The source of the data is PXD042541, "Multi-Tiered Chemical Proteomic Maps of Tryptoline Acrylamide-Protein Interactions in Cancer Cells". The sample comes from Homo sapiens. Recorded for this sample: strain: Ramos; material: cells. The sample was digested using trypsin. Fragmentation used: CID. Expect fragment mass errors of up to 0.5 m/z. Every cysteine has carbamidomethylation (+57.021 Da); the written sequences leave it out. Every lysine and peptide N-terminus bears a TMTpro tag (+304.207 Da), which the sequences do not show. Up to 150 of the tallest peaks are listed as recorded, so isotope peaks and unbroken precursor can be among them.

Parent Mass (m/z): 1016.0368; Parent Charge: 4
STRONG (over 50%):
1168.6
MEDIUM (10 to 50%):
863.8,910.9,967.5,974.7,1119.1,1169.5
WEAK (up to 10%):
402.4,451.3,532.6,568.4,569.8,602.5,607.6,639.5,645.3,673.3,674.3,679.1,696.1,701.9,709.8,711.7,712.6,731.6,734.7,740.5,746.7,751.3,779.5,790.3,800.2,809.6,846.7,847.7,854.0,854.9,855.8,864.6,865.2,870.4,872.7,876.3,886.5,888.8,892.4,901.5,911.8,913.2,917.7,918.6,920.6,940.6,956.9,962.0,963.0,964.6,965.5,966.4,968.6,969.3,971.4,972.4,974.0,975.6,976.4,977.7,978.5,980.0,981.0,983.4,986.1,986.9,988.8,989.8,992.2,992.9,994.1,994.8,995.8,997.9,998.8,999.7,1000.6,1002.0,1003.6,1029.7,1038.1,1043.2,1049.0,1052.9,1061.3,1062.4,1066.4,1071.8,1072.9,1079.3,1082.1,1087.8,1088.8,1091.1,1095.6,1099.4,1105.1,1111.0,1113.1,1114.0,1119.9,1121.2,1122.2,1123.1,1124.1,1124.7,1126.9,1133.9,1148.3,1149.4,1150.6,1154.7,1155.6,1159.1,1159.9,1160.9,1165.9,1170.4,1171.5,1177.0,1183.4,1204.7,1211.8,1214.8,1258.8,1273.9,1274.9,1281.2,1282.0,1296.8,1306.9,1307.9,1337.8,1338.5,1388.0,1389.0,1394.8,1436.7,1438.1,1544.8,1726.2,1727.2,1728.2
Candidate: no peptide assigned
Neutral mass: 4060.118 Da